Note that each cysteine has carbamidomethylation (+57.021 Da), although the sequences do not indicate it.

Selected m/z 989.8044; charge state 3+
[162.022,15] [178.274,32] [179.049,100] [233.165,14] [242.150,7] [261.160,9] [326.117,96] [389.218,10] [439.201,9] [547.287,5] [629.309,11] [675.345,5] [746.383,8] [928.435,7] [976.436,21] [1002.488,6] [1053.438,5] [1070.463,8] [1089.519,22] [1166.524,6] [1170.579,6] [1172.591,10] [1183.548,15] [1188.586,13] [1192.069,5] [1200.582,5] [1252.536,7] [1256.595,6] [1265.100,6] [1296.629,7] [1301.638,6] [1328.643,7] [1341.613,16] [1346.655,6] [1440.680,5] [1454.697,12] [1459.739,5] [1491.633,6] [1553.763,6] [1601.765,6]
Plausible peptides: {"FLQGTQADDLVSAIQQNANHFTELFC": "99%"}
PTMs: only the fixed ones; Calculated mass: 2966.3869 Da; Explained intensity: 68%; Backbone bonds with an ion: 15 of 25; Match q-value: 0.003; Protein: DNA replication licensing factor MCM7 (MCM7, P38132); Residues: 93-118; Residues whose order the peaks leave open: F1-L2, G4-T5, S12-A13, N17-T22
What each peak is:
m/z 179.05: y(1)
m/z 233.17: a(2)
m/z 242.15: internal LQ
m/z 261.16: b(2)
m/z 326.12: y(2)
m/z 389.22: b(3)
m/z 439.20: y(3)
m/z 547.29: b(5)
m/z 675.35: b(6)
m/z 746.38: b(7)
m/z 976.44: b(9)
m/z 1089.52: b(10)
m/z 1170.58: b(11)-H2O
m/z 1188.59: b(11)
m/z 1192.07: b(22)-NH3++
m/z 1200.58: b(22)++
m/z 1252.54: y(10)
m/z 1256.60: b(23)-NH3++
m/z 1265.10: b(23)++
m/z 1328.64: b(13)-H2O
m/z 1346.66: b(13)
m/z 1459.74: b(14)
m/z 1491.63: y(12)-NH3

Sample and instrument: The sample was taken from Saccharomyces cerevisiae. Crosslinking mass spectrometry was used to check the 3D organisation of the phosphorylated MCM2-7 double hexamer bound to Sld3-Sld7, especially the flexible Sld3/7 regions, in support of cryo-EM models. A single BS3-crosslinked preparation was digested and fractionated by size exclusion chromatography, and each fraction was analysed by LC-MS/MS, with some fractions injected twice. Experimental condition: run type: fraction series; material: purified MCM2-7 double hexamer-Sld3/Sld7 protein complex; treatment: BS3 crosslinking; dose: 5 mM BS3; extract: tryptic peptides, size exclusion enriched crosslinked peptides; fraction: SEC fraction 7. Protein digestion was performed with trypsin. Which instrument? Orbitrap Fusion Lumos.